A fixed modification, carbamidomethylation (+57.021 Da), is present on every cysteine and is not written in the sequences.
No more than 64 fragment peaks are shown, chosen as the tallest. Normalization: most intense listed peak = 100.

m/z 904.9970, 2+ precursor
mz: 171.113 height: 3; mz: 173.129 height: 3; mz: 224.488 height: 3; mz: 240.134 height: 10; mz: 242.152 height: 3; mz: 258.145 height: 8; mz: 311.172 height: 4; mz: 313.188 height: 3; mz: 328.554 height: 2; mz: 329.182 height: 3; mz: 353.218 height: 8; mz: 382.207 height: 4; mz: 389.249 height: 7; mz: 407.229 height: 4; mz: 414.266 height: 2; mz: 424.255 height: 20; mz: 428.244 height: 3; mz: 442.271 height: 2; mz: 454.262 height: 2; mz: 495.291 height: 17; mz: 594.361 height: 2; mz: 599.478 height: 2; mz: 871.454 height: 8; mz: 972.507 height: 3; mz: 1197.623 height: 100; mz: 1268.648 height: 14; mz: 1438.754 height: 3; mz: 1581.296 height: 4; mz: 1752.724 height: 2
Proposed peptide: AVSIGLAPGATPAQADLTR
Conf.: confident
Mods: none
Molecular formula: C78H133N23O26
Monoisotopic mass: 1807.9792 Da
Precursor error: +0.1 ppm
Explained intensity: 68%
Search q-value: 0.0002
Stretches of unproven order: A1-V2, P8-A10, P12-D16, L17-R19
Peak assignments: 389.25 = y3 | 871.45 = y8 | 972.51 = y9 | 1197.62 = y12 | 1268.65 = y13 | 1438.75 = y15 | 171.11 = b2 | 258.15 = b3 | 428.24 = b5 | 240.13 = b3-H2O | 353.22 = b4-H2O | 594.36 = b7-H2O

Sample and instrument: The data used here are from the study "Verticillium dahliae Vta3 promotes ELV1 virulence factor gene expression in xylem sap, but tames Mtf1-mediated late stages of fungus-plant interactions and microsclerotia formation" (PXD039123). Derived from Verticillium dahliae JR2. The study examines how the transcription factor Vta3 of the tomato wilt fungus Verticillium dahliae controls virulence genes and the regulator Mtf1. For proteomics, GFP-Trap pull-downs from the wild type, a free-GFP strain and a Vta3-GFP strain tested whether Mtf1 co-purifies with Vta3. Recorded for this sample: strain: JR2; material: mycelium; medium: potato dextrose medium; time: 5 days growth; extract: GFP-Trap pull-down eluate. The proteins were cleaved with trypsin. Instrument of acquisition: Q Exactive HF. Multiply charged fragments may be listed at their singly charged m/z, since the data were charge-deconvoluted.